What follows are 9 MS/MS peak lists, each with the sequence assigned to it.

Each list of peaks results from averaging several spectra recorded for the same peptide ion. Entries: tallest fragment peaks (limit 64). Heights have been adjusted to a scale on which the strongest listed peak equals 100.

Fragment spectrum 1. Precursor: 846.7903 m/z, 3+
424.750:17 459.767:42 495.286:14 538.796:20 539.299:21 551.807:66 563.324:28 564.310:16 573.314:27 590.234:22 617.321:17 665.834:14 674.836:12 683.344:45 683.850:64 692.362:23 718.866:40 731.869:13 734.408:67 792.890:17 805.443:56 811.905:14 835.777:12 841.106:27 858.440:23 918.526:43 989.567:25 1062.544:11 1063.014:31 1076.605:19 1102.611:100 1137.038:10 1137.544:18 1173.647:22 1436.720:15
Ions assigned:
563.324: y4
692.362: y5
805.443: y6
1102.611: y9
551.807: y9^2+
1173.647: y10
731.869: y13^2+
734.408: b7
918.526: b9
459.767: b9^2+
989.567: b10
495.286: b10^2+
1076.605: b11
538.796: b11^2+
683.344: b14^2+
1436.720: b15
718.866: b15^2+
573.314: b12-18^2+
858.440: b18-18^2+
841.106: prec-17^3+
539.299: b11^2+ isotope
683.850: b14^2+ isotope
Rank 1: LHLDLAAIAASSSDAPSILEFLQR
Estimated confidence: probable, 90%

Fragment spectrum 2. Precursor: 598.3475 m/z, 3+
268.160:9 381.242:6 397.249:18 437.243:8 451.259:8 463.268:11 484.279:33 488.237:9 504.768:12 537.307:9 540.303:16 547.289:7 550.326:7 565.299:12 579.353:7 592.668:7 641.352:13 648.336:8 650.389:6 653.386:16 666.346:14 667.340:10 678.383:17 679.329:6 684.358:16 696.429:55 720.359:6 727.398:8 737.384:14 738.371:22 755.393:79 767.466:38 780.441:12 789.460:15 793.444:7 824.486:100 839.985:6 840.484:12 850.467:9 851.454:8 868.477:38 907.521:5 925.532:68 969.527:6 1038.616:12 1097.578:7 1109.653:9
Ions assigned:
397.249: y3
484.279: y4
696.429: y6
767.466: y7
824.486: y8
925.532: y9
463.268: y9^2+
1038.616: y10
1109.653: y11
653.386: y13^2+
789.460: y16^2+
839.985: y17^2+
488.237: b5
684.358: b7
755.393: b8
868.477: b9
969.527: b10
1097.578: b12
579.353: y5-18
907.521: y9-18
666.346: b7-18
737.384: b8-18
738.371: b8-17
850.467: b9-18
851.454: b9-17
504.768: b11-18^2+
727.398: a8
840.484: a9
592.668: prec-17^3+
268.160: int(PVA)
381.242: int(PVAL)
437.243: int(VLSH)
451.259: int(LSHI)
667.340: b7-18 isotope
Rank 1: NTGSKPVALTGAVLSHIK
Estimated confidence: secure, 99%

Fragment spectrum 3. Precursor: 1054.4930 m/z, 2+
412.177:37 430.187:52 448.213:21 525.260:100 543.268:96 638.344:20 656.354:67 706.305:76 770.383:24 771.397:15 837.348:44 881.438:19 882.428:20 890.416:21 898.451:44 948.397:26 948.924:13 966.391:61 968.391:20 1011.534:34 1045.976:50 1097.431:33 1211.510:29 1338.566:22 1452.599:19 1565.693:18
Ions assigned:
448.213: y3
706.305: y7
837.348: y8
966.391: y9
1097.431: y10
1338.566: y12
1452.599: y13
1565.693: y14
890.416: y16^2+
430.187: b4
543.268: b5
656.354: b6
770.383: b7
898.451: b8
1011.534: b9
412.177: b4-18
525.260: b5-18
638.344: b6-18
881.438: b8-17
1045.976: prec-17^2+
771.397: b7 isotope
882.428: b8-17 isotope
Rank 1: NVDTIINQLMEMGGGSWDK
Estimated confidence: secure, 99%

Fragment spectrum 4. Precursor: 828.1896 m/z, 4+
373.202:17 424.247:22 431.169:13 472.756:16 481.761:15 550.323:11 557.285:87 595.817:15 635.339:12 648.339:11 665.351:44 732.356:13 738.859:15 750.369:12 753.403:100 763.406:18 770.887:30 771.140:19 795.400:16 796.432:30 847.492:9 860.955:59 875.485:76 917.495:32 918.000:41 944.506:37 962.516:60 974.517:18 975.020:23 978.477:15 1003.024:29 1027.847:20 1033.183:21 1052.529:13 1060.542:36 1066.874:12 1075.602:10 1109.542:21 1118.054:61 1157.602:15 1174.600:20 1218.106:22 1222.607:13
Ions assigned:
373.202: y3
557.285: y5
753.403: y7
1157.602: y11
796.432: y15^2+
860.955: y16^2+
917.495: y17^2+
974.517: y18^2+
1003.024: y19^2+
1060.542: y20^2+
1118.054: y21^2+
1174.600: y22^2+
1218.106: y23^2+
1033.183: y29^3+
550.323: b5
665.351: b6
875.485: b8
962.516: b9
481.761: b9^2+
1075.602: b10
595.817: b11^2+
738.859: b14^2+
795.400: b15^2+
1222.607: b23^2+
1109.542: y21-17^2+
944.506: b9-18
472.756: b9-18^2+
847.492: a8
431.169: int(SLDD)
918.000: y17^2+ isotope
975.020: y18^2+ isotope
Rank 1: LVTVHDPISLDDGNLELALHGSFLPVPSPEK
Estimated confidence: secure, 99%

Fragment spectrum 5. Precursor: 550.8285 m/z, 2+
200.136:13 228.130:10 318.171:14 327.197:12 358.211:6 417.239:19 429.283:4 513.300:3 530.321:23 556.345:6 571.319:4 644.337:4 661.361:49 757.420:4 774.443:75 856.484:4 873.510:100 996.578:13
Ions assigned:
318.171: y3
417.239: y4
530.321: y5
661.361: y6
774.443: y7
873.510: y8
228.130: b2
327.197: b3
571.319: b5
513.300: y5-17
644.337: y6-17
757.420: y7-17
856.484: y8-17
200.136: a2
358.211: int(IML)
Rank 1: NIVIMLVGNK
Estimated confidence: secure, 99%

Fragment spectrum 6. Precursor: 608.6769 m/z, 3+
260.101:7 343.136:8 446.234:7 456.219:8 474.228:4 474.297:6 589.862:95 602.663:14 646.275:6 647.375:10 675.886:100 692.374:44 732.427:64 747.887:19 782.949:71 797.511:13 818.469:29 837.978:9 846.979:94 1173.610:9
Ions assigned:
474.297: y4
797.511: y7
589.862: y10^2+
647.375: y11^2+
675.886: y12^2+
732.427: y13^2+
782.949: y14^2+
818.469: y15^2+
846.979: y16^2+
260.101: b3
474.228: b5
646.275: b7
837.978: y16-18^2+
343.136: b4-18
456.219: b5-18
446.234: a5
602.663: prec-18^3+
Rank 1: MGATLGDPQRPLLLSVR
Estimated confidence: secure, 99%

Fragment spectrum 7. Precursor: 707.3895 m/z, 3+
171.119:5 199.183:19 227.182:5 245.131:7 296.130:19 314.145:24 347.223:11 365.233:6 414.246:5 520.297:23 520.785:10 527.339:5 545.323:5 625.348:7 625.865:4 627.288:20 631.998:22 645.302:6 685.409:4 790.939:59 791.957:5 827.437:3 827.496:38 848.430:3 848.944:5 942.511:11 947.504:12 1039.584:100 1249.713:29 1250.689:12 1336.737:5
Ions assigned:
685.409: y5
827.496: y7
414.246: y7^2+
942.511: y8
1039.584: y9
520.297: y9^2+
1249.713: y11
625.348: y11^2+
1336.737: y12
790.939: y14^2+
848.430: y15^2+
947.504: y17^2+
631.998: y17^3+
227.182: b2
199.183: a2
245.131: int(PF)
848.944: y15^2+ isotope
Rank 1: LLPTDPFSPLPDAAVRWPK
Estimated confidence: secure, 99%

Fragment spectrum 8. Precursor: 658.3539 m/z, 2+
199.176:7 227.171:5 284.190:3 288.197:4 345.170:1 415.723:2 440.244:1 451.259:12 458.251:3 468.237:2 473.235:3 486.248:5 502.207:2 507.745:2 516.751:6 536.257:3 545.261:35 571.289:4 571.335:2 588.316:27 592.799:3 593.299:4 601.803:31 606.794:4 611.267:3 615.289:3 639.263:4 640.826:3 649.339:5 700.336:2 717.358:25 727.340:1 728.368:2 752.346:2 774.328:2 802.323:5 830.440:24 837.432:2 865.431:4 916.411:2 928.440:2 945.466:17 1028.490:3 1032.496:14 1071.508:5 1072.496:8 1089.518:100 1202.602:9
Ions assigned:
288.197: y2
451.259: y3
588.316: y4
717.358: y5
830.440: y6
415.723: y6^2+
945.466: y7
473.235: y7^2+
1032.496: y8
516.751: y8^2+
1089.518: y9
545.261: y9^2+
1202.602: y10
601.803: y10^2+
227.171: b2
284.190: b3
486.248: b5
728.368: b7
865.431: b8
1028.490: b9
571.289: b10^2+
700.336: y5-17
928.440: y7-17
507.745: y8-18^2+
1071.508: y9-18
1072.496: y9-17
536.257: y9-18^2+
592.799: y10-18^2+
468.237: b5-18
199.176: a2
458.251: a5
837.432: a8
649.339: prec-18^2+
593.299: y10-18^2+ isotope
Rank 1: LIGSDLEHYIR
Estimated confidence: secure, 99%

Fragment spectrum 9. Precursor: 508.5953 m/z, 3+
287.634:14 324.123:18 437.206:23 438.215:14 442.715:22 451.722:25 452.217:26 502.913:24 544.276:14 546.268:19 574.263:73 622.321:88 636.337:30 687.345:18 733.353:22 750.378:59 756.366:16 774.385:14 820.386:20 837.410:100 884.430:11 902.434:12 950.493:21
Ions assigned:
452.217: y4
622.321: y6
750.378: y7
837.410: y8
950.493: y9
544.276: y10^2+
636.337: y12^2+
324.123: b3
437.206: b4
574.263: b5
287.634: b5^2+
687.345: b6
774.385: b7
902.434: b8
451.722: b8^2+
733.353: y7-17
820.386: y8-17
756.366: b7-18
884.430: b8-18
442.715: b8-18^2+
546.268: a5
502.913: prec-17^3+
438.215: b4 isotope
Rank 1: N[Deamidated]HAIHISQLGGGYR
Estimated confidence: secure, 99%

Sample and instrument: The sample was taken from Zea mays. Fragmentation used: CID.